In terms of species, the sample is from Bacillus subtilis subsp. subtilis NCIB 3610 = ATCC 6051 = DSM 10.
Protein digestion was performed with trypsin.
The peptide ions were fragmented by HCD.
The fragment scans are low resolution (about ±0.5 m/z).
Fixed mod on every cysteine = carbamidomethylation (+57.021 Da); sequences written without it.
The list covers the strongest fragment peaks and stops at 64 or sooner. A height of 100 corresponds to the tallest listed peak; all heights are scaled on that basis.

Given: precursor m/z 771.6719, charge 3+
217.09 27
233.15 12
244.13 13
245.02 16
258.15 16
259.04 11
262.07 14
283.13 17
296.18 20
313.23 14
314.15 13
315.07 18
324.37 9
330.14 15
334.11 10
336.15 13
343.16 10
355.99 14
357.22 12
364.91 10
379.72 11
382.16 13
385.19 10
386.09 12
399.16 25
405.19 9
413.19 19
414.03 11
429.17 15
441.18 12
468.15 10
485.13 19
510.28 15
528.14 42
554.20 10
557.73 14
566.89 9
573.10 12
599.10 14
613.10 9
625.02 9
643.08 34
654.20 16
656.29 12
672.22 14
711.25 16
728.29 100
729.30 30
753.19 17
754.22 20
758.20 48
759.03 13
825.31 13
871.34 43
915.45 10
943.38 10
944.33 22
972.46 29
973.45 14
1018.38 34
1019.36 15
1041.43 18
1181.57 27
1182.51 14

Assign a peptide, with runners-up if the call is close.
RQAEQDPFCYFIDDEHSR
How sure: near certain
Not ruled out: n/a

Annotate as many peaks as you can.
- y2-17, 245.02
- y2, 262.07
- y6(2+), 379.72
- y3-17, 382.16
- y3, 399.16
- b7(2+), 413.19
- b4-17, 468.15
- b4, 485.13
- y4, 528.14
- b9(2+), 566.89
- y5, 643.08
- b6-17, 711.25
- b6, 728.29
- b6+i, 729.30
- y6, 758.20
- y6+i, 759.03
- b7, 825.31
- y7, 871.34
- b8, 972.46
- b8+i, 973.45
- y8, 1018.38
- y8+i, 1019.36
- y9, 1181.57
- y9+i, 1182.51

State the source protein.
Probable D-serine dehydratase (dsdA, P54555), residues 224 to 241.